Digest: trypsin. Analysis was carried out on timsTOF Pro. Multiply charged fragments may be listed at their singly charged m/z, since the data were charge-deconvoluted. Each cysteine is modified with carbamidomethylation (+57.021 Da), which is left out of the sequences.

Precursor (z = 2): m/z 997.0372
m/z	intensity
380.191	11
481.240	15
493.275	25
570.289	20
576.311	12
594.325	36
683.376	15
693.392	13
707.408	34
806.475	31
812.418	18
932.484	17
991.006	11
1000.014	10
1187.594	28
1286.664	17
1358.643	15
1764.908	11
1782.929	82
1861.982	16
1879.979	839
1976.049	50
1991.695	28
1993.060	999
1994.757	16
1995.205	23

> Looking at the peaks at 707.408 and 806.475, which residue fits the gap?
The gap amounts to 99.067; the matching residue is valine (V) at residue mass 99.068.

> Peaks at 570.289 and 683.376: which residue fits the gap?
The difference is 113.087, which corresponds to leucine or isoleucine (L/I), residue mass 113.084.

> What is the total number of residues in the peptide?
It contains 17 residues.

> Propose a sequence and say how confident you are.
IPPNATLVFEVELFEFK
ID confidence: near certain

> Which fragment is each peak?
380.191 = PPNA internal, 481.240 = PPNAT internal, 493.275 = b5, 570.289 = y4, 576.311 = b6-H2O, 594.325 = b6, 683.376 = y5, 707.408 = b7, 806.475 = b8, 812.418 = y6, 1187.594 = y9, 1286.664 = y10, 1764.908 = y15-H2O, 1782.929 = y15, 1861.982 = y16-H2O, 1879.979 = y16, 1993.060 = prec

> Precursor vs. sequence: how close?
The m/z should be 997.0377 in theory, so the error is -0.5 ppm.

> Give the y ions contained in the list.
y4, y5, y6, y9, y10, y15 and y16.